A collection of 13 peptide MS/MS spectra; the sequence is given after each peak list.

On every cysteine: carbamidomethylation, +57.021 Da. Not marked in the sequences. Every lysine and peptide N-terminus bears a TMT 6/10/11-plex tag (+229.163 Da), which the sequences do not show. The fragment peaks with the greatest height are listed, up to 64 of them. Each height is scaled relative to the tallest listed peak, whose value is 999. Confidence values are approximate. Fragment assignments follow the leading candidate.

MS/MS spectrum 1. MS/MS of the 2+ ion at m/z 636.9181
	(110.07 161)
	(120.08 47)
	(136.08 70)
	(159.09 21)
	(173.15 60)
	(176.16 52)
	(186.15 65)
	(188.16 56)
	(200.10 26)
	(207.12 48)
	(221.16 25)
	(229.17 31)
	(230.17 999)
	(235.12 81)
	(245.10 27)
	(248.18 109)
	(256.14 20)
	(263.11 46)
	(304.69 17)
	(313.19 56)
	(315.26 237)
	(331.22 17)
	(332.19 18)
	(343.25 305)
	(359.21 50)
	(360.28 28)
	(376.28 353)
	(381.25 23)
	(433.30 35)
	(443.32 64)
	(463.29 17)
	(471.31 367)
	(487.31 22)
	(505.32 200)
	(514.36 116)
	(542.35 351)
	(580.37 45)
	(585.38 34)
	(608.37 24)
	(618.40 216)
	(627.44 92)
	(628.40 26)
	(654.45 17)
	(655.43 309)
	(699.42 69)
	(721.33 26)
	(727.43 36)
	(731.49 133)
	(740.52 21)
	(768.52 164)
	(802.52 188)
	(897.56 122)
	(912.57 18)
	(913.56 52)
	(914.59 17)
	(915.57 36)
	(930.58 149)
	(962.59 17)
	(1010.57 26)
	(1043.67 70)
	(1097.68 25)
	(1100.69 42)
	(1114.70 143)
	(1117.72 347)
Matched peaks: 376.28 (y1+); 505.32 (y2+); 618.40 (y3+); 731.49 (y4+); 802.52 (y5+); 930.58 (y6+); 343.25 (b1+); 471.31 (b2+); 542.35 (b3+); 655.43 (b4+); 768.52 (b5+); 897.56 (b6+); 487.31 (y2-H2O+); 912.57 (y6-H2O+); 913.56 (y6-NH3+); 315.26 (a1+); 443.32 (a2+); 514.36 (a3+); 627.44 (a4+); 740.52 (a5+); 628.40 (precursor-NH3++); 200.10 (int(QA)); 313.19 (int(QAL)); 230.17 (tag ion)
Candidates:
#1 LQALLEK | 98%

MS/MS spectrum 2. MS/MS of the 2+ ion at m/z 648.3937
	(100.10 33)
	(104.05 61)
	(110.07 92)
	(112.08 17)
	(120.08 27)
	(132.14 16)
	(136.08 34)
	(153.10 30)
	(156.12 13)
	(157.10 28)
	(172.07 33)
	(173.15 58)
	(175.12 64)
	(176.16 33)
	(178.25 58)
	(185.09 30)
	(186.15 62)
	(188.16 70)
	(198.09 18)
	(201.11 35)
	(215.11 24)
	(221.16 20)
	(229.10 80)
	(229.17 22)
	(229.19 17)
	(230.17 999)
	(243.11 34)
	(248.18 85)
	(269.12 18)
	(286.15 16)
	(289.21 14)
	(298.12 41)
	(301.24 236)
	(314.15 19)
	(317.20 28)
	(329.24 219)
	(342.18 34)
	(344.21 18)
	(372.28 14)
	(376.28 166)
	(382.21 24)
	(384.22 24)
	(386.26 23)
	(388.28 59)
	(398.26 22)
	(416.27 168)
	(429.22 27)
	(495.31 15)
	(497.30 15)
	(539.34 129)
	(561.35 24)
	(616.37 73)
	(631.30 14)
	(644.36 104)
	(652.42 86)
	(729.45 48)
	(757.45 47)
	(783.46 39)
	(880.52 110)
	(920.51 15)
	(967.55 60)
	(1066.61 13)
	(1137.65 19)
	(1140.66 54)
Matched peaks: 376.28 (y1+); 539.34 (y2+); 652.42 (y3+); 783.46 (y4+); 880.52 (y5+); 967.55 (y6+); 329.24 (b1+); 416.27 (b2+); 644.36 (b4+); 757.45 (b5+); 920.51 (b6+); 398.26 (b2-H2O+); 495.31 (b3-H2O+); 301.24 (a1+); 388.28 (a2+); 616.37 (a4+); 729.45 (a5+); 342.18 (int(PML)); 429.22 (int(SPML)); 104.05 (imm. M); 136.08 (imm. Y); 230.17 (tag ion)
Candidates:
#1 VSPMLYK | 99%

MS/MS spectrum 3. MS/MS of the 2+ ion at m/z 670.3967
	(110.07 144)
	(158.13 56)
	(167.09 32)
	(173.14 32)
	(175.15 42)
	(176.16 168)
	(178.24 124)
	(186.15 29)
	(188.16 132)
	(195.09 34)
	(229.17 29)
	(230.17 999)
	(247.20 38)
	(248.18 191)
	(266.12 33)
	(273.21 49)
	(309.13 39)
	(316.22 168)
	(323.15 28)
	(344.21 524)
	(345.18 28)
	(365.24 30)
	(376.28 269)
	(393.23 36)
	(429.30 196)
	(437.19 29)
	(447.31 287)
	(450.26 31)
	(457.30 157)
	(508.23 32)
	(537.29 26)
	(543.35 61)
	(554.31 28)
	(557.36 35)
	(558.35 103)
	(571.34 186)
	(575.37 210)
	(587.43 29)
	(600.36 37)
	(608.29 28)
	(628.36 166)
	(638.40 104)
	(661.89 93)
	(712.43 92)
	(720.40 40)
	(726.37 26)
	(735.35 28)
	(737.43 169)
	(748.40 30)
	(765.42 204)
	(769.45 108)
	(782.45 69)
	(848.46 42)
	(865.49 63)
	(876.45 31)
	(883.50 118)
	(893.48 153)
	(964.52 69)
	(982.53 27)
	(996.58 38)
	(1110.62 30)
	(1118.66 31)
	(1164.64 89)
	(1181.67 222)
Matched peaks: 376.28 (y1+); 447.31 (y2+); 575.37 (y3+); 712.43 (y4+); 769.45 (y5+); 883.50 (y6+); 996.58 (y7+); 344.21 (b1+); 457.30 (b2+); 571.34 (b3+); 628.36 (b4+); 765.42 (b5+); 893.48 (b6+); 964.52 (b7+); 557.36 (y3-H2O+); 558.35 (y3-NH3+); 748.40 (b5-NH3+); 876.45 (b6-NH3+); 316.22 (a1+); 429.30 (a2+); 543.35 (a3+); 737.43 (a5+); 865.49 (a6+); 661.89 (precursor-NH3++); 195.09 (int(GH)); 266.12 (int(HQ)); 309.13 (int(NGH)); 323.15 (int(GHQ)); 437.19 (int(NGHQ)); 110.07 (imm. H); 230.17 (tag ion)
Candidates:
#1 NINGHQAK | 99%

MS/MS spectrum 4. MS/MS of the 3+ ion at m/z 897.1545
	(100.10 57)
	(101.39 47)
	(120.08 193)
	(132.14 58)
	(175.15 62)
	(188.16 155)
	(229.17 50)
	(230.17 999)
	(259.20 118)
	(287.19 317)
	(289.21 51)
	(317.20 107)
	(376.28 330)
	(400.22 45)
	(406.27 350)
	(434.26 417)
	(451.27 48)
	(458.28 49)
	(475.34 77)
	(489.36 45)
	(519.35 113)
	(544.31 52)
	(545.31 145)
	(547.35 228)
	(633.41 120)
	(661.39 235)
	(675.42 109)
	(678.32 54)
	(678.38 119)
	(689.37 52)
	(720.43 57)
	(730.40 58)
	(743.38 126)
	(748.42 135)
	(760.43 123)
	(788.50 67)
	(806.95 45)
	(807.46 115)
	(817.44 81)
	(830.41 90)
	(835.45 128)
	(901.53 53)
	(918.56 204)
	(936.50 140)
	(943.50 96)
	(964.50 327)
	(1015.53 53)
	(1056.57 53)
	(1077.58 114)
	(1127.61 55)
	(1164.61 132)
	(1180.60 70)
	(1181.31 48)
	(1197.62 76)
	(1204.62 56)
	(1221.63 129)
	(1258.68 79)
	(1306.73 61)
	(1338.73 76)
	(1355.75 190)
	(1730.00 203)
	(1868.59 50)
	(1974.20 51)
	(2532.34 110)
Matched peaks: 376.28 (y1+); 489.36 (y2+); 633.41 (y4+); 918.56 (y6+); 1258.68 (y10+); 1355.75 (y11+); 678.38 (y11++); 806.95 (y14++); 287.19 (b1+); 434.26 (b2+); 547.35 (b3+); 661.39 (b4+); 748.42 (b5+); 835.45 (b6+); 964.50 (b7+); 1077.58 (b8+); 1164.61 (b9+); 1221.63 (b10+); 901.53 (y6-NH3+); 451.27 (y6-NH3++); 1338.73 (y11-NH3+); 730.40 (b5-H2O+); 817.44 (b6-H2O+); 259.20 (a1+); 406.27 (a2+); 519.35 (a3+); 720.43 (a5+); 807.46 (a6+); 936.50 (a7+); 120.08 (imm. F); 230.17 (tag ion)
Candidates:
#1 GFLNSSELSGLPAGPDREGSLK | 99%

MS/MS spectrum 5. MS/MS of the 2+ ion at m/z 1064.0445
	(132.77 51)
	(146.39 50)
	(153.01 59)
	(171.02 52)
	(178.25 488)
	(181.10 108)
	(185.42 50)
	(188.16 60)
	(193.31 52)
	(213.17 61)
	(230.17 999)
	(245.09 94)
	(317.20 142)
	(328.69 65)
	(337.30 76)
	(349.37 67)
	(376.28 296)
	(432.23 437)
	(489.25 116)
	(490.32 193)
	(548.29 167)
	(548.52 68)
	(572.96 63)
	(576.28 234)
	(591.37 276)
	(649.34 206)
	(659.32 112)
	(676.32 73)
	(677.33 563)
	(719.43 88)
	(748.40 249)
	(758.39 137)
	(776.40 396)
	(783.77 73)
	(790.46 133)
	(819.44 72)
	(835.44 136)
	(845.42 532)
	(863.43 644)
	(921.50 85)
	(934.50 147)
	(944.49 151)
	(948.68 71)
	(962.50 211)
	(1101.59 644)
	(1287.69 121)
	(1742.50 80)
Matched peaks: 376.28 (y1+); 490.32 (y2+); 591.37 (y3+); 719.43 (y4+); 790.46 (y5+); 921.50 (y6+); 432.23 (b2+); 489.25 (b3+); 576.28 (b4+); 677.33 (b5+); 776.40 (b6+); 863.43 (b7+); 962.50 (b8+); 1101.59 (y8-CH4SO+); 1287.69 (y10-CH4SO+); 659.32 (b5-H2O+); 758.39 (b6-H2O+); 845.42 (b7-H2O+); 944.49 (b8-H2O+); 548.29 (a4+); 649.34 (a5+); 748.40 (a6+); 835.44 (a7+); 934.50 (a8+); 245.09 (int(PM[Oxidation])); 230.17 (tag ion)
Candidates:
#1 SDGSTVSVPM[Oxidation]MAQTNK | 90%
#2 SDGSTVSVPMM[Oxidation]AQTNK | 10%
The site of the modification is ambiguous.

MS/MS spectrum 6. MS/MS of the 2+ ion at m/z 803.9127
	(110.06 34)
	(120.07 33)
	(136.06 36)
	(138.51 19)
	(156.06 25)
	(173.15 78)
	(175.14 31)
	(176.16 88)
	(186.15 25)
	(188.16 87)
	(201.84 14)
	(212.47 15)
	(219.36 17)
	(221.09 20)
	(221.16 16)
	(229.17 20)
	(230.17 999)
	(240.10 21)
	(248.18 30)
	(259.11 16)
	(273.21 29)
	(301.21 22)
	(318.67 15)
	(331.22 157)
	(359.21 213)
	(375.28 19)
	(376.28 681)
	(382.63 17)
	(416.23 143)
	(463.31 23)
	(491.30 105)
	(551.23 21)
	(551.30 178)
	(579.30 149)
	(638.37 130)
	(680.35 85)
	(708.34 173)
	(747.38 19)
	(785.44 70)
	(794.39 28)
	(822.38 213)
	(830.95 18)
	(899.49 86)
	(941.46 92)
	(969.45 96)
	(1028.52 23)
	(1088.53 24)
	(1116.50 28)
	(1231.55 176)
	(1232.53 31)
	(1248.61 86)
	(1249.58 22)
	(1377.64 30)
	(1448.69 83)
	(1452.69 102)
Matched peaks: 376.28 (y1+); 491.30 (y2+); 638.37 (y3+); 785.44 (y4+); 899.49 (y5+); 1028.52 (y6+); 1248.61 (y8+); 359.21 (b1+); 416.23 (b2+); 579.30 (b3+); 708.34 (b4+); 822.38 (b5+); 969.45 (b6+); 1116.50 (b7+); 1231.55 (b8+); 331.22 (a1+); 551.30 (a3+); 680.35 (a4+); 794.39 (a5+); 941.46 (a6+); 1088.53 (a7+); 221.09 (int(GY)); 230.17 (tag ion)
Candidates:
#1 EGYENFFDK | 99%

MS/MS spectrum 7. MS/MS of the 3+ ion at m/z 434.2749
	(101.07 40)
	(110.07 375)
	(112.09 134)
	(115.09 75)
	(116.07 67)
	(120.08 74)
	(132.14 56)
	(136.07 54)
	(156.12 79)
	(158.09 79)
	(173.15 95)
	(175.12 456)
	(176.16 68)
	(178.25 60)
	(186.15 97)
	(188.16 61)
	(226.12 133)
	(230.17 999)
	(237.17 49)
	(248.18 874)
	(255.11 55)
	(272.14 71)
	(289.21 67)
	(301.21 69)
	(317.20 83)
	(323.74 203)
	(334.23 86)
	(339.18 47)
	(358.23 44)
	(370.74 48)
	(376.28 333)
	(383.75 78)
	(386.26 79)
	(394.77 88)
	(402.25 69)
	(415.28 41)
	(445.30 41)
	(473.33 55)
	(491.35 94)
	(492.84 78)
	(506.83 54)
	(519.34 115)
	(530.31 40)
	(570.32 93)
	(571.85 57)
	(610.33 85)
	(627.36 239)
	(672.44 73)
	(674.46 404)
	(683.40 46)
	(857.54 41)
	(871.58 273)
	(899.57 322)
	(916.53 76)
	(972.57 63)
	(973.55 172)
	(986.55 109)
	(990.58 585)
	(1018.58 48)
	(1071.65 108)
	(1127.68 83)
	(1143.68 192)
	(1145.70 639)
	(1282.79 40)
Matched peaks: 175.12 (y1+); 402.25 (y3+); 530.31 (y4+); 627.36 (y5+); 317.20 (b1+); 674.46 (b2+); 386.26 (b3++); 899.57 (b4+); 506.83 (b5++); 158.09 (y1-NH3+); 272.14 (y2-NH3+); 610.33 (y5-NH3+); 289.21 (a1+); 871.58 (a4+); 112.09 (imm. R-NH3); 230.17 (tag ion)
Candidates:
#1 SKPQLNR | 99%

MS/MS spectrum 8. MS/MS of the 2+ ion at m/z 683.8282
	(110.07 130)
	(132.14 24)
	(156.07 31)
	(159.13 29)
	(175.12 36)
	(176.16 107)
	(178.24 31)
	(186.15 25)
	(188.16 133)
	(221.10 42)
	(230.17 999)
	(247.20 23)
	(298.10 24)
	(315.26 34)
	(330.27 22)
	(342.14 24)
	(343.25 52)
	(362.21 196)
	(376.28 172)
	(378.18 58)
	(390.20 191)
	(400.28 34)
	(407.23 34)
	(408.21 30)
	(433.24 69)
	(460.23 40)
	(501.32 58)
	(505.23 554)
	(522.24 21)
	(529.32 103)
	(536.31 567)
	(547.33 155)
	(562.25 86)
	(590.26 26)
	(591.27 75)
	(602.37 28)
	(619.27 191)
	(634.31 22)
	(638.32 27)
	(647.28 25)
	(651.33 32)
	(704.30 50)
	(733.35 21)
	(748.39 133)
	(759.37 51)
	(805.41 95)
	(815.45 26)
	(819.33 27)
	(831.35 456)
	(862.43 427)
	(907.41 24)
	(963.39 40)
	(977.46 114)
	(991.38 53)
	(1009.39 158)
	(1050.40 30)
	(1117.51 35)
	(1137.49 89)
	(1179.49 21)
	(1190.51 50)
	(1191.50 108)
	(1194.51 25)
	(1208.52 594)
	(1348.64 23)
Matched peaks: 376.28 (y1+); 536.31 (y2+); 651.33 (y3+); 748.39 (y4+); 805.41 (y5+); 862.43 (y6+); 977.46 (y7+); 390.20 (b1+); 505.23 (b2+); 562.25 (b3+); 619.27 (b4+); 831.35 (b6+); 991.38 (b7+); 634.31 (y3-NH3+); 362.21 (a1+); 591.27 (a4+); 963.39 (a7+); 230.17 (tag ion)
Candidates:
#1 CDGGPDCK | 99%

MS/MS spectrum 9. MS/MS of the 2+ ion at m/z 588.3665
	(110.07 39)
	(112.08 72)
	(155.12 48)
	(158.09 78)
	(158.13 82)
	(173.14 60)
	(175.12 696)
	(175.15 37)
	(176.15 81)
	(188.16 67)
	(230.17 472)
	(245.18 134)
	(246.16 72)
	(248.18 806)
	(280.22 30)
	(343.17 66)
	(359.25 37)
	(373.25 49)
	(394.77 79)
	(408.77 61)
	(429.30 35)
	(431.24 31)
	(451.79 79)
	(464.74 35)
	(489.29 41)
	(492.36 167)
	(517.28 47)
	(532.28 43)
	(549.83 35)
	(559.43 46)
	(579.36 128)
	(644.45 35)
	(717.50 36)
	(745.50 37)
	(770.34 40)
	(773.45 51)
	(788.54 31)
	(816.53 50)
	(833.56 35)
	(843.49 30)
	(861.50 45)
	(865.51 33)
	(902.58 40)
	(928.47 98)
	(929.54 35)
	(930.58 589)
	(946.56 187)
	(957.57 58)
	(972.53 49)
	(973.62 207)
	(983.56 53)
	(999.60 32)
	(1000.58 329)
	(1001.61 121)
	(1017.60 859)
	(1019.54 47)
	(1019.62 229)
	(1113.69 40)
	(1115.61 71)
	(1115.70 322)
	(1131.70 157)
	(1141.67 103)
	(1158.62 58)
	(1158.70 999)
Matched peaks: 175.12 (y1+); 246.16 (y2+); 431.24 (y4+); 532.28 (y5+); 644.45 (b2+); 745.50 (b3+); 816.53 (b4+); 408.77 (b4++); 930.58 (b5+); 1001.61 (b6+); 343.17 (y3-NH3+); 559.43 (a1+); 717.50 (a3+); 788.54 (a4+); 902.58 (a5+); 973.62 (a6+); 579.36 (precursor-H2O++); 230.17 (tag ion)
Candidates:
#1 KGTANAR | 85%
#2 something unlisted | 15%

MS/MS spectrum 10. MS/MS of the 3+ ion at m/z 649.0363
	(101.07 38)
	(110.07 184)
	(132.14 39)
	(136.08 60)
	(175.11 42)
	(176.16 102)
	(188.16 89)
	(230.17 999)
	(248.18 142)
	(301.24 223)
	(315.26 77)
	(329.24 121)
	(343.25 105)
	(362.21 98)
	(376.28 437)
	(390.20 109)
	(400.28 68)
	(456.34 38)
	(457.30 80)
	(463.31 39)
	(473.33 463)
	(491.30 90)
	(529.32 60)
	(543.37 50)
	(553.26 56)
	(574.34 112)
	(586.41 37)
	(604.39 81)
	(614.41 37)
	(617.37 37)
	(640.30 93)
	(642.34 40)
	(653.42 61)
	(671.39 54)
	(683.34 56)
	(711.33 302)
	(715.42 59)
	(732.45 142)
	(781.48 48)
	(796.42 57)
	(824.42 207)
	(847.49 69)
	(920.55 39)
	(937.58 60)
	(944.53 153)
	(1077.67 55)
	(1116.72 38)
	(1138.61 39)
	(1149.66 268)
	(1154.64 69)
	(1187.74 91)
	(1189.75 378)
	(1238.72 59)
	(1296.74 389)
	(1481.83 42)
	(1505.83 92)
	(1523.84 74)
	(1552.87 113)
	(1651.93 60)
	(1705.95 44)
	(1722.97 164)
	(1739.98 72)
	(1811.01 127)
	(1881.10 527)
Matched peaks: 376.28 (y1+); 491.30 (y2+); 604.39 (y3+); 732.45 (y4+); 944.53 (y6+); 671.39 (y9++); 329.24 (b1+); 400.28 (b2+); 457.30 (b3+); 715.42 (y4-NH3+); 1481.83 (y11-CH4SO+); 1552.87 (y12-CH4SO+); 653.42 (b5-CH4SO+); 781.48 (b6-CH4SO+); 937.58 (b7-CH4SO+); 1149.66 (b9-CH4SO+); 1505.83 (b12-CH4SO+); 301.24 (a1+); 230.17 (tag ion)
Candidates:
#1 VAGM[Oxidation]LQRPDQLDK | 99%

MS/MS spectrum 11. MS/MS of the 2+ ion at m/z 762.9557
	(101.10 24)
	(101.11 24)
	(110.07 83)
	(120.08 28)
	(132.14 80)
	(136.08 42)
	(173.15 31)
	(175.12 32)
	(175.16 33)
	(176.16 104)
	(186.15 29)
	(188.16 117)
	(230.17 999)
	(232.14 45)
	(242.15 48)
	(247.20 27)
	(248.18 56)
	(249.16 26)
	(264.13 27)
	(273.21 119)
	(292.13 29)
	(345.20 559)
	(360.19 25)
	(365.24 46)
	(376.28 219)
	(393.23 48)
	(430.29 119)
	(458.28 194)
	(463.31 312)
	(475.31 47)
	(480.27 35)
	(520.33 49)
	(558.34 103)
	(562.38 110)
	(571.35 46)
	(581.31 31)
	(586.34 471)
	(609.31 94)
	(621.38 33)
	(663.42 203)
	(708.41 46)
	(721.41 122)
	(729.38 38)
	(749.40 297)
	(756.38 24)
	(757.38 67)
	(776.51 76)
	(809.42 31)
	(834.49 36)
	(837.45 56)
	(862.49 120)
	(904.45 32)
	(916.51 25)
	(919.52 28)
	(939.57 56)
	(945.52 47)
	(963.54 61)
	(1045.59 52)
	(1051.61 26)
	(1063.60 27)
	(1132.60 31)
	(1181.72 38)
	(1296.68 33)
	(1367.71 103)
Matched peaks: 376.28 (y1+); 463.31 (y2+); 562.38 (y3+); 663.42 (y4+); 776.51 (y5+); 939.57 (y6+); 345.20 (b1+); 458.28 (b2+); 586.34 (b3+); 749.40 (b4+); 862.49 (b5+); 963.54 (b6+); 945.52 (b6-H2O+); 430.29 (a2+); 558.34 (a3+); 721.41 (a4+); 834.49 (a5+); 242.15 (int(LQ)); 264.13 (int(QY-CO)); 292.13 (int(QY)); 136.08 (imm. Y); 230.17 (tag ion)
Candidates:
#1 DLQYITVSK | 99%

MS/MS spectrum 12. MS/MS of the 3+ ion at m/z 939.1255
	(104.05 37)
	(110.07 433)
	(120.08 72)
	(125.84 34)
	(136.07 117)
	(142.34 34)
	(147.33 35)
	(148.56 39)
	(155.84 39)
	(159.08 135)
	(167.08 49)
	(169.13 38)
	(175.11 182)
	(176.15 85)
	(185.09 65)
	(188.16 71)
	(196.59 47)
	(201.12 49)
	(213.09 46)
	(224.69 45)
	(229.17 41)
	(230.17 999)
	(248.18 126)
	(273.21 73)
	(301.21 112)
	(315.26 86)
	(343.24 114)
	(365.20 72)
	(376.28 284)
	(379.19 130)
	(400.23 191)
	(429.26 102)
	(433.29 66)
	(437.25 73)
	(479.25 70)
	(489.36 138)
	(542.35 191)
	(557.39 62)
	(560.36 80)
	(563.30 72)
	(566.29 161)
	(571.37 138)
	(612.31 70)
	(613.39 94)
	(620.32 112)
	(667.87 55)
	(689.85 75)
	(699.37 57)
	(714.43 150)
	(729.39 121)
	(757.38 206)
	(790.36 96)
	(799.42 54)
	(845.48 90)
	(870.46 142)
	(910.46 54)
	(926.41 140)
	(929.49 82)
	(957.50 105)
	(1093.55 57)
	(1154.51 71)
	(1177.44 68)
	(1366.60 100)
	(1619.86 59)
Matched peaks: 437.25 (y3+); 566.29 (y4+); 926.41 (y7+); 1154.51 (y9+); 1366.60 (y11+); 301.21 (b1+); 429.26 (b3+); 542.35 (b4+); 613.39 (b5+); 714.43 (b6+); 845.48 (b7+); 273.21 (a1+); 230.17 (tag ion)
Candidates:
#1 AAGLATMISTM[Oxidation]RPDIDNMDEYVR | 95%

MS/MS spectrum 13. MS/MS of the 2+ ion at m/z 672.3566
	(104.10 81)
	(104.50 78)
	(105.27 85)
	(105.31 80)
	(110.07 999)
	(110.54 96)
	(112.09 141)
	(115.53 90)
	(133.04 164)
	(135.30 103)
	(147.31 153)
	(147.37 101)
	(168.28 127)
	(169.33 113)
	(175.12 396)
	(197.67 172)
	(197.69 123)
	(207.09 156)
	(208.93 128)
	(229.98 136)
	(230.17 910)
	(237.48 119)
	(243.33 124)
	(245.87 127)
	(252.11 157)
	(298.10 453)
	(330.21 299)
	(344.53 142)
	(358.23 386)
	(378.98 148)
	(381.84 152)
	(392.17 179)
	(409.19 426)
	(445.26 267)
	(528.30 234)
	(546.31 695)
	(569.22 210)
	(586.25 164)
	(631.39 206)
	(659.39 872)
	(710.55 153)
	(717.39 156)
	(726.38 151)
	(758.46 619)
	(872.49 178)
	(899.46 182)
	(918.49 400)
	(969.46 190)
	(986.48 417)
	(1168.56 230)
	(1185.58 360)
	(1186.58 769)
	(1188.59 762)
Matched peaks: 175.12 (y1+); 586.25 (y4+); 899.46 (y7+); 986.48 (y8+); 358.23 (b1+); 445.26 (b2+); 546.31 (b3+); 659.39 (b4+); 758.46 (b5+); 918.49 (b6+); 409.19 (y3-NH3+); 569.22 (y4-NH3+); 969.46 (y8-NH3+); 528.30 (b3-H2O+); 631.39 (a4+); 252.11 (int(HN)); 298.10 (int(CH)); 110.07 (imm. H); 112.09 (imm. R-NH3); 133.04 (imm. C(cam)); 230.17 (tag ion)
Candidates:
#1 QSTIVCHNR | 99%

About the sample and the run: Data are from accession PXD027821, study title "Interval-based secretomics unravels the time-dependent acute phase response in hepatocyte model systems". This one is from Homo sapiens. The proteins underwent trypsin digestion. Mass spectrometer used: Q Exactive.